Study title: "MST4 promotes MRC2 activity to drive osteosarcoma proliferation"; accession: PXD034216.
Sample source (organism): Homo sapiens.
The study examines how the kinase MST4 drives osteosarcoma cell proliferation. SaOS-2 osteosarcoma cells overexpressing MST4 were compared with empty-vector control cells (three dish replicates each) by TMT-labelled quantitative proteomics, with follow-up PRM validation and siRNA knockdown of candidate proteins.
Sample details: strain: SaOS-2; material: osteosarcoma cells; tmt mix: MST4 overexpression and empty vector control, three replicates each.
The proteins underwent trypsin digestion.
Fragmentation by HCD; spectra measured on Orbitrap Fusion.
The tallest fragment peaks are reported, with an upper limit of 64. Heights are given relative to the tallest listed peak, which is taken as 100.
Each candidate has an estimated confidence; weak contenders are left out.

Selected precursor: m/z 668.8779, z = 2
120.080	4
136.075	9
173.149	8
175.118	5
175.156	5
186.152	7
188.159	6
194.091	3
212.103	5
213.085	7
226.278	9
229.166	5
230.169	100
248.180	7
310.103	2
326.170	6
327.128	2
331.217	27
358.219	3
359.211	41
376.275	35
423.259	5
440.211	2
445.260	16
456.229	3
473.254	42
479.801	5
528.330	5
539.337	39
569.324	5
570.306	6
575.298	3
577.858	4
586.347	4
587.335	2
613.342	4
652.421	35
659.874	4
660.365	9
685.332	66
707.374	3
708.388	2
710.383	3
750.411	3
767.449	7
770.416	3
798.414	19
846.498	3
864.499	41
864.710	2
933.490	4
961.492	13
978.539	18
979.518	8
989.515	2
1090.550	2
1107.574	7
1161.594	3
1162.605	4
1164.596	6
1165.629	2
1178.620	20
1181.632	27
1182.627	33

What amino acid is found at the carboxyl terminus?
Lysine [K].

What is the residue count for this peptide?
7 residues.

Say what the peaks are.
376.275	y1
539.337	y2
652.421	y3
767.449	y4
864.499	y5
978.539	y6
359.211	b1
473.254	b2
570.306	b3
685.332	b4
798.414	b5
456.229	b2-NH3
331.217	a1
445.260	a2
770.416	a5
659.874	p-H2O^2
660.365	p-NH3^2
212.103	internal NP
213.085	internal PD
326.170	internal PDI
327.128	internal NPD
440.211	internal NPDI
136.075	immonium Y
230.169	intact tag

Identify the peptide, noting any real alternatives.
[+229.1629]-ENPDIYK[+229.1629]
Confidence: 0.99